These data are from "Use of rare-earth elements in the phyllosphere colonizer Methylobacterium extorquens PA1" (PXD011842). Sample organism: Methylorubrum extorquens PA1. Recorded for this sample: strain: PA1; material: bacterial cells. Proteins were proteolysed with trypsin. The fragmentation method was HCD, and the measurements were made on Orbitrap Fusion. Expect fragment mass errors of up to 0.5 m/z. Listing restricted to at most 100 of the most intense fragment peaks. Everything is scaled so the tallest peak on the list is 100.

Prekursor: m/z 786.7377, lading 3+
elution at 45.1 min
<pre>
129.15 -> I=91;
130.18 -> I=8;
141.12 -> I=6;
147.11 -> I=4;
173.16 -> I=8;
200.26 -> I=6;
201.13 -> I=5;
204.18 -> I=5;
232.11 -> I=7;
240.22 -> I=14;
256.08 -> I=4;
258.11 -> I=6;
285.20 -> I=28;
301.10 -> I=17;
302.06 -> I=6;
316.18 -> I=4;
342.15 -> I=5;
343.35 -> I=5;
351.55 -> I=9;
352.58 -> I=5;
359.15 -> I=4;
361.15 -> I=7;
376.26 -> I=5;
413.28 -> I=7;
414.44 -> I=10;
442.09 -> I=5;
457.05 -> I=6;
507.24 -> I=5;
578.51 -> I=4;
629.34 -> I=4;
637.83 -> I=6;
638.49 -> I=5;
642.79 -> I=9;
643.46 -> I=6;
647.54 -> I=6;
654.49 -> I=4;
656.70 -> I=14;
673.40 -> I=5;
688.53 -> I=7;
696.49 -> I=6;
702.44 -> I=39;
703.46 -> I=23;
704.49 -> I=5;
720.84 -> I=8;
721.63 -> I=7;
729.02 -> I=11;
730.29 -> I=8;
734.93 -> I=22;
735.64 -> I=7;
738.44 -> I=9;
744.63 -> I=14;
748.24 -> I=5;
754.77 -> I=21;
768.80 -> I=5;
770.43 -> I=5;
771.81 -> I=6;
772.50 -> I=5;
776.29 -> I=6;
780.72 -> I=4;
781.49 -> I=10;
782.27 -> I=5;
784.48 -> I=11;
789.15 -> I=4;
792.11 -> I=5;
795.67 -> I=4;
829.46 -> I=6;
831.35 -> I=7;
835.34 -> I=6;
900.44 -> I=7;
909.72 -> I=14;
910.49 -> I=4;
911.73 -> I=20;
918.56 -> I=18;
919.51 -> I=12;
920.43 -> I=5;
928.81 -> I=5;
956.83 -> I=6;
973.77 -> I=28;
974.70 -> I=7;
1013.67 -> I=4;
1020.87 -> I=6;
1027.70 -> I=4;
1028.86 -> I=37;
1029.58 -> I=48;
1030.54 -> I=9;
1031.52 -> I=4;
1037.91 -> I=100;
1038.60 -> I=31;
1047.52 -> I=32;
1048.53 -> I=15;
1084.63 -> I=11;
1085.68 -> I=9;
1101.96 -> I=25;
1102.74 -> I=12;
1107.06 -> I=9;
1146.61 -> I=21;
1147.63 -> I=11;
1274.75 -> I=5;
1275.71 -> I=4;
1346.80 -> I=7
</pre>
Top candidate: [Carbamidomethyl]-VKQETQEIAKVESEPMLEGR (moderate)
Measured neutral mass: 2357.191 Da
Marked peaks:
a1 129.15
y2 232.11
b2 285.20
y3 361.15
b3 413.28
y11^2 637.83
b5 643.46
b11^2 656.70
y12^2 673.40
y6 702.44
y6 isotope 703.46
b19^3 or y19-H2O^3 729.02
y19^3 734.93
y8 918.56
y8 isotope 919.51
y17^2 973.77
b8 1013.67
y18^2 1037.91
y9 1047.52
y9 isotope 1048.53
b9 1084.63
y19^2 1101.96
y10 1146.61
y10 isotope 1147.63
y11 1274.75
y11 isotope 1275.71